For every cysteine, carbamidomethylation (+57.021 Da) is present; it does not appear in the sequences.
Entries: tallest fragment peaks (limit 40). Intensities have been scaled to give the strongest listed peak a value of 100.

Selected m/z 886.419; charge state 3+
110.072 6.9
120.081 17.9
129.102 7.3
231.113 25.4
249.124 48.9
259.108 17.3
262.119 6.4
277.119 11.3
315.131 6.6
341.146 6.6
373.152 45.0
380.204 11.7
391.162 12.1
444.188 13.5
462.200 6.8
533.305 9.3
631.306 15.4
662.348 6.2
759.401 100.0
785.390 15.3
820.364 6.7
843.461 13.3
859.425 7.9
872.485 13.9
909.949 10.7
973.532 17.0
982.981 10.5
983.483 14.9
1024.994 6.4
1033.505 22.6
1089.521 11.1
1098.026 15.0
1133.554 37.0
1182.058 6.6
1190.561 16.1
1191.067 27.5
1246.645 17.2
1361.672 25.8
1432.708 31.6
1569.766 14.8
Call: unknown
Neutral mass: 2656.235 Da

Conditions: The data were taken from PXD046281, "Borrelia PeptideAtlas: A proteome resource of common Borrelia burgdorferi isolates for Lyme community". Source species: Borreliella burgdorferi. Sample details: run type: fraction series; strain: B31-5A4; extract: total proteome, high pH reversed-phase fractionation; fraction: fraction 2.